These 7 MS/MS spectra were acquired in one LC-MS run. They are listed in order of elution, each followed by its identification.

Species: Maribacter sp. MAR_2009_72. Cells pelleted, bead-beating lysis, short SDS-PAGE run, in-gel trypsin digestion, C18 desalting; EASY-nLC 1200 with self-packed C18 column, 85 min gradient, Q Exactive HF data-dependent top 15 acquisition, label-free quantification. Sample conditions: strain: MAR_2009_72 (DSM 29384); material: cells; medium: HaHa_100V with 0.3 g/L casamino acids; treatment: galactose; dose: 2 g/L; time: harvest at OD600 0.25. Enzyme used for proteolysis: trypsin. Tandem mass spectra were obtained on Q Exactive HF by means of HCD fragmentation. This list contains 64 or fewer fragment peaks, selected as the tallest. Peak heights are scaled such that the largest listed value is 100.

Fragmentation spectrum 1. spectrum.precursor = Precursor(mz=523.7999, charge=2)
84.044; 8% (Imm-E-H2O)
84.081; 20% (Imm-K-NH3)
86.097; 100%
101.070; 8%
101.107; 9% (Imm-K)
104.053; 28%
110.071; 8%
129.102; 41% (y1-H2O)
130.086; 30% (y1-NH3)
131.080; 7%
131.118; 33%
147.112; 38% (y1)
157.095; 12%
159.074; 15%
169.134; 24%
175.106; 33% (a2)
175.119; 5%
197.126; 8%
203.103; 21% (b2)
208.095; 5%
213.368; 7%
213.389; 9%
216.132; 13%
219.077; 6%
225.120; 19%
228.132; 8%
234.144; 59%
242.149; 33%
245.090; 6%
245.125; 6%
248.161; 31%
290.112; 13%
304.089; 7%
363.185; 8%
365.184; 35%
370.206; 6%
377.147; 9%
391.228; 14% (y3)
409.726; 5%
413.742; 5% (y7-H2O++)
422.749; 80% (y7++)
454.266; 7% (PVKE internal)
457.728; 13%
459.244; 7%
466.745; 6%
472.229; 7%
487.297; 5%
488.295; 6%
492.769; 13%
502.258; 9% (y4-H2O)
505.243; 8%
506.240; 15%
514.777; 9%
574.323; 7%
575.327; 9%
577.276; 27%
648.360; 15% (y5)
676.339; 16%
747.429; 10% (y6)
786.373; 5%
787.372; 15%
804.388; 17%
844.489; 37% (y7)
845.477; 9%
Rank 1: TTPVKEPFK 98%

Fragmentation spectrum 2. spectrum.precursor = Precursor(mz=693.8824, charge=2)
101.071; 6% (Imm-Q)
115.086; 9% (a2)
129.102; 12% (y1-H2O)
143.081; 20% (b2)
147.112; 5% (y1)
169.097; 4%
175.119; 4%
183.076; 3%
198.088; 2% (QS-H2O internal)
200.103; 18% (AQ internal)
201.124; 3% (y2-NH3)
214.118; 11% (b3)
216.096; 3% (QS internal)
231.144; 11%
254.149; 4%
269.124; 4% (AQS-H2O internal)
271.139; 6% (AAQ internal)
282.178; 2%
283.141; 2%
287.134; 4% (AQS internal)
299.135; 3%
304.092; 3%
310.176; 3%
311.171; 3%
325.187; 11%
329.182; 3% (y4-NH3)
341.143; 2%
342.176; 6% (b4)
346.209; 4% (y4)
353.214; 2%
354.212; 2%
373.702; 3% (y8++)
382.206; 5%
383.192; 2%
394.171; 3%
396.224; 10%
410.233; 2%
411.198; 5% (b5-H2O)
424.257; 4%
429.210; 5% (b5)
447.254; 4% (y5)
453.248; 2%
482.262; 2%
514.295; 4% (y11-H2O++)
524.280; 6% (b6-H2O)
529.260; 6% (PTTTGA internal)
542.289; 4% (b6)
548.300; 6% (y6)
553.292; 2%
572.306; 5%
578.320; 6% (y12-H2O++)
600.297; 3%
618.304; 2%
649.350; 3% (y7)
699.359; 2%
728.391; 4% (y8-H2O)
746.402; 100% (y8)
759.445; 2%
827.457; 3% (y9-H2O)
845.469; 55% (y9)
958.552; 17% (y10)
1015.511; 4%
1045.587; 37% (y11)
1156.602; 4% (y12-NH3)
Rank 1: AAAQSIVPTTTGAAK 99%

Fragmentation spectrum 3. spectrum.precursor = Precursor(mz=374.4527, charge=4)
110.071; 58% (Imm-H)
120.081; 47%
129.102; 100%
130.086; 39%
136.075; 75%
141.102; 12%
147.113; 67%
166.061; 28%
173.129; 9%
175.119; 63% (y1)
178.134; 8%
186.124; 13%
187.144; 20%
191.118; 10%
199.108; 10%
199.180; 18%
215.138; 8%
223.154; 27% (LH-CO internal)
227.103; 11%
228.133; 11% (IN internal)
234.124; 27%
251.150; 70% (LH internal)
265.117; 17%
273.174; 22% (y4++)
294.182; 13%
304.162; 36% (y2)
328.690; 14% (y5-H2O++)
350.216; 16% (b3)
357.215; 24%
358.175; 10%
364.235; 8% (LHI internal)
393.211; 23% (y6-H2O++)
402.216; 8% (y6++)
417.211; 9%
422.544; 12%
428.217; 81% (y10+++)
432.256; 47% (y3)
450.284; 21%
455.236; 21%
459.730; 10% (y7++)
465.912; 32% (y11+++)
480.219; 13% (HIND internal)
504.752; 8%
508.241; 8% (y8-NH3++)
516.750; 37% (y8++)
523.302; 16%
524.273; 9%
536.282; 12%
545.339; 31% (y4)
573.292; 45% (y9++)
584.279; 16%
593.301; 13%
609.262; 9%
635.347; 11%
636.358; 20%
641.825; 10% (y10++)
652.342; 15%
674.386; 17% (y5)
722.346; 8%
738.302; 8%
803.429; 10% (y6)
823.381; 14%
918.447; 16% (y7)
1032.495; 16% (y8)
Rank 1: VLHINDEELKER 99%

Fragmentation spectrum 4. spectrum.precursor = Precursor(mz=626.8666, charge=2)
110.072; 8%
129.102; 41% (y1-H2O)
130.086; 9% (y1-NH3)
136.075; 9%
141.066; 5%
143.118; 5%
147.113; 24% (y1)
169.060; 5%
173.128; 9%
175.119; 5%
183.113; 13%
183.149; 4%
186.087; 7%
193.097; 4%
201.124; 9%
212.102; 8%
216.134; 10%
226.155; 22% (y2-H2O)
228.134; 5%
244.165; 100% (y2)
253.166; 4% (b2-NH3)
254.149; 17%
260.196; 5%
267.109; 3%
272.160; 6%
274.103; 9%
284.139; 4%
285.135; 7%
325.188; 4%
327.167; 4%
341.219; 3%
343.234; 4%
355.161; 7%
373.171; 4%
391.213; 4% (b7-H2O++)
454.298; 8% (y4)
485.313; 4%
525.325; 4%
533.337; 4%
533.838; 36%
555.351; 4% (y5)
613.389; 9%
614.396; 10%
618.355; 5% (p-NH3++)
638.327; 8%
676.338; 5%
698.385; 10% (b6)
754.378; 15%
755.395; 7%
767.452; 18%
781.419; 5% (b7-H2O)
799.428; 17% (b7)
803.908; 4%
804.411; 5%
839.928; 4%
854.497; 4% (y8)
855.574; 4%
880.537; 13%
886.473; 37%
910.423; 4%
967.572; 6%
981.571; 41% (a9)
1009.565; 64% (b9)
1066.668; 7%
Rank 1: LRELGETPLPK 99%

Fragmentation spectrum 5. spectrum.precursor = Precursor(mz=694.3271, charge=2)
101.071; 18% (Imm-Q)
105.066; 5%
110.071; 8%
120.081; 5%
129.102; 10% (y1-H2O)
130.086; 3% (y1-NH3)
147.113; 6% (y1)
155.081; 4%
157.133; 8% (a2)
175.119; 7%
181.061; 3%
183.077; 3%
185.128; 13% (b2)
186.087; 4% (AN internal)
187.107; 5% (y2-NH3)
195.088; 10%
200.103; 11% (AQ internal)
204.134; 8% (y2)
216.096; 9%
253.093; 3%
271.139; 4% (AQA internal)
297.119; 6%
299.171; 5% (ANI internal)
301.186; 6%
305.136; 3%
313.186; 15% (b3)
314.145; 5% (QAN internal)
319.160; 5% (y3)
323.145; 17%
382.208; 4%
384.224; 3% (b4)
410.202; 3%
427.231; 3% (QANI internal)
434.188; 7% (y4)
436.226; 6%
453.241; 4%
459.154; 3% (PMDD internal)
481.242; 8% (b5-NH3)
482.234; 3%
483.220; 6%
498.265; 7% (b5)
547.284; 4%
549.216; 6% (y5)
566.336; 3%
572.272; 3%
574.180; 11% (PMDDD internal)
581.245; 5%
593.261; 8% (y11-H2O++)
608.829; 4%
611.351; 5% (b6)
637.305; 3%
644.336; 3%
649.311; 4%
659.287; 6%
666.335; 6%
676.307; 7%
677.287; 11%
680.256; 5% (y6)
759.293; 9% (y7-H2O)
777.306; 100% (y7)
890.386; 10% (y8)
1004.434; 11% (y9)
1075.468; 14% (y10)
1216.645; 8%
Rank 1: IAQANIPMDDDGK 99%

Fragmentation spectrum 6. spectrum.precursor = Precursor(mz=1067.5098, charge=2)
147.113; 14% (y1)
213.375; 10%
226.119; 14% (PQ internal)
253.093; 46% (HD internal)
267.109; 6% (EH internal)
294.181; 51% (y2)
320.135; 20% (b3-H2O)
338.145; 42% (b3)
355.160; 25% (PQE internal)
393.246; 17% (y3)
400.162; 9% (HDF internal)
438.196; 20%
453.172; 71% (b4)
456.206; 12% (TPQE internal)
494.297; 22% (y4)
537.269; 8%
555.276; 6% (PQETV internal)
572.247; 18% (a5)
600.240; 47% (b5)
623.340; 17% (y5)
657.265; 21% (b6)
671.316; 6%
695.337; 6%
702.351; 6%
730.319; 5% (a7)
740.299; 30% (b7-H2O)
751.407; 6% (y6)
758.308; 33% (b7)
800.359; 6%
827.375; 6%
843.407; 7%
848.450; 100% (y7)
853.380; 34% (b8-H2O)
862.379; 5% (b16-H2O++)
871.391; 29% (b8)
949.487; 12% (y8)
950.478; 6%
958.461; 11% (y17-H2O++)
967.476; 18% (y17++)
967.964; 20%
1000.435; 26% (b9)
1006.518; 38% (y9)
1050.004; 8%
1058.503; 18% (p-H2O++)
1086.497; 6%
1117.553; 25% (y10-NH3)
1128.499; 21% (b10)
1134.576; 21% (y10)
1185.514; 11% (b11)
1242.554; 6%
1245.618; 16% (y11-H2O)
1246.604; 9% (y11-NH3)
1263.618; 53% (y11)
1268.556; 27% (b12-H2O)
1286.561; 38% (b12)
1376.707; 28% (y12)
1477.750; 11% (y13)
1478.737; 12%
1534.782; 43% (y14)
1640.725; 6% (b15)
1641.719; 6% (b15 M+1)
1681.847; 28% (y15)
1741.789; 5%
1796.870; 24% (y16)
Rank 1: AEHDFGTIEQGTPQETVFK 99%

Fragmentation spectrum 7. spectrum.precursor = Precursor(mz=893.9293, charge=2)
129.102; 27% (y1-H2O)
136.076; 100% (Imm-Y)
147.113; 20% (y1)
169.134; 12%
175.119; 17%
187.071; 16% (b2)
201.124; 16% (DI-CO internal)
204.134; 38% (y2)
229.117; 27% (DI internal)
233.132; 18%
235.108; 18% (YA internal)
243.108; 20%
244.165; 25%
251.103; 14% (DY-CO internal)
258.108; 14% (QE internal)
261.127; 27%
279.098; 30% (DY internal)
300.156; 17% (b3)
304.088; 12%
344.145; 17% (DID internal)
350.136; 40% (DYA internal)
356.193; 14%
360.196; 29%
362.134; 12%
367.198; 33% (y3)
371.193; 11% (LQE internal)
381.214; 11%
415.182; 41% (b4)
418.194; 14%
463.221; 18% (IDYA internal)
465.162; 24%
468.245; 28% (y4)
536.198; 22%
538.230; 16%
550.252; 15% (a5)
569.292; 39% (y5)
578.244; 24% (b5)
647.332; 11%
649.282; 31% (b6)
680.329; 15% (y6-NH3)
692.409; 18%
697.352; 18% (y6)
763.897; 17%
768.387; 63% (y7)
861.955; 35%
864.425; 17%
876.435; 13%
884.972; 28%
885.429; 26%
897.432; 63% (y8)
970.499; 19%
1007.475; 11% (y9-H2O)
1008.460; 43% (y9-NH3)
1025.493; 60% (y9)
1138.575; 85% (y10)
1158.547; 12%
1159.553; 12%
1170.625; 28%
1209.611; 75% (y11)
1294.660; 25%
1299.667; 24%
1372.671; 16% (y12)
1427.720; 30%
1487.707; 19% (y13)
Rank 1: ADIDYALQEAQTTYGK 99%